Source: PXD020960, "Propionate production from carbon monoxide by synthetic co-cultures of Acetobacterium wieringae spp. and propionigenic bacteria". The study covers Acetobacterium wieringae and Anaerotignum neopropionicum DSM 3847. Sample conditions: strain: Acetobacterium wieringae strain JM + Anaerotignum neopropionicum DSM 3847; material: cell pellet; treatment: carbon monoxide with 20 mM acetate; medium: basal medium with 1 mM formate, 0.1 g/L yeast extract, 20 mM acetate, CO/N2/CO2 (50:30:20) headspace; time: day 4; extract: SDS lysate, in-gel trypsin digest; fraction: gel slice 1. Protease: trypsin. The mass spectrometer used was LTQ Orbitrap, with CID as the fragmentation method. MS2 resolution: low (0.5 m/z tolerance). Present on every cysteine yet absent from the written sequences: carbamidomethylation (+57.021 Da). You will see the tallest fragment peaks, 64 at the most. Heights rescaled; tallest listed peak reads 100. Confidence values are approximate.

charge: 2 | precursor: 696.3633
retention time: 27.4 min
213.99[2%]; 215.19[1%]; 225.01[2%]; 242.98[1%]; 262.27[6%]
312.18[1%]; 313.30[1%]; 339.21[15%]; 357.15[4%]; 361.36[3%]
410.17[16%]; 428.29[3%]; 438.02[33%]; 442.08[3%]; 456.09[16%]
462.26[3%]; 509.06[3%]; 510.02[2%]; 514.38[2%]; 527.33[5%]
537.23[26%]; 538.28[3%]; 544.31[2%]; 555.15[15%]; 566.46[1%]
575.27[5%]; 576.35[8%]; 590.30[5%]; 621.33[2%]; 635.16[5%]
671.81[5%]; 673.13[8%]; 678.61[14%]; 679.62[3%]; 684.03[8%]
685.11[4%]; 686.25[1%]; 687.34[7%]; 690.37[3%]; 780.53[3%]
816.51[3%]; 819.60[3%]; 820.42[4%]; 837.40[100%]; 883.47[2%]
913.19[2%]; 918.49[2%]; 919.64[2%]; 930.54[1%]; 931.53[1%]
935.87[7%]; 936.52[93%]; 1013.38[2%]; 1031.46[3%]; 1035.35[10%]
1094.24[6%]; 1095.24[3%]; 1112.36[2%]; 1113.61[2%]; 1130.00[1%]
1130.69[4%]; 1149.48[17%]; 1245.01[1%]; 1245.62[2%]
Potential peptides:
  EINVVFNNTVDK (prob. 99%)
Formula: C61H98N16O21
Calculated monoisotopic mass: 1390.7092 Da
Bond coverage: 9 of 11
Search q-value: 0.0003
Order not shown by the fragments: E1-I2, D11-K12
Explained peaks:
262.27 y2
361.36 y3
462.26 y4
576.35 y5
690.37 y6
837.40 y7
936.52 y8
1035.35 y9
1149.48 y10
575.27 y10++
357.15 b3
456.09 b4
555.15 b5
816.51 b7
1031.46 b9
1130.69 b10
820.42 y7-NH3
410.17 y7-H2O++
339.21 b3-H2O
438.02 b4-H2O
537.23 b5-H2O
1113.61 b10-NH3
428.29 a4
527.33 a5
687.34 parent-H2O++